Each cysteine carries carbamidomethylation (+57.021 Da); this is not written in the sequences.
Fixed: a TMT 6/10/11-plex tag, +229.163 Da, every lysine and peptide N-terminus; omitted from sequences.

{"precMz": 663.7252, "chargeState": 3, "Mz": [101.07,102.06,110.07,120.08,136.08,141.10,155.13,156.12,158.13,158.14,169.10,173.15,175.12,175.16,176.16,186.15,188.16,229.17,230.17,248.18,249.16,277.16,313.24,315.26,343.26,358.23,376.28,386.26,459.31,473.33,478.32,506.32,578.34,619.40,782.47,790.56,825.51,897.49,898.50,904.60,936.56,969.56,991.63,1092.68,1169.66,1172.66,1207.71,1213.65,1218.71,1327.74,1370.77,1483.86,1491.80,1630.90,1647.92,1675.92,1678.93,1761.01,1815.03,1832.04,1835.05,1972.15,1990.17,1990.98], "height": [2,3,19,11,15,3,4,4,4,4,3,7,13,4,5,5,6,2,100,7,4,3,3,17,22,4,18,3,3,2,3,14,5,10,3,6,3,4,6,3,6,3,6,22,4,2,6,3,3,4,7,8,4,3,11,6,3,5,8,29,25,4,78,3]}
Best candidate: IYLYDTSNGKK
How sure: 99%
Error: -0.7 ppm
Explained intensity: 43%
Bond coverage: 9 of 10
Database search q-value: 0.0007
Organism: Homo sapiens
Order not fixed by the main ion series: G9-K10
Interpreted peaks: y1 376.28; y3 790.56; y4 904.60; y5 991.63; y6 1092.68; y7 1207.71; y8 1370.77; y9 1483.86; b1 343.26; b2 506.32; b3 619.40; b4 782.47; b5 897.49; a1 315.26; a2 478.32; imm(Y) 136.08; tag ion 230.17

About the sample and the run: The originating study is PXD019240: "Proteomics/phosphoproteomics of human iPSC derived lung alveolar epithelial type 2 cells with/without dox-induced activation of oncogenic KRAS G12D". Material from Homo sapiens was analysed. Sample conditions: strain: iPSC line with NKX2-1 GFP and SFTPC tdTomato reporters; material: iPSC-derived alveolar epithelial type 2 cells; genotype: doxycycline-inducible KRAS G12D in AAVS1; extract: whole proteome; tmt mix: doxycycline vs vehicle. Protease for the digest: trypsin. Acquisition instrument: Q Exactive HF-X. The software merged each recognised isotope cluster into one peak at charge 1.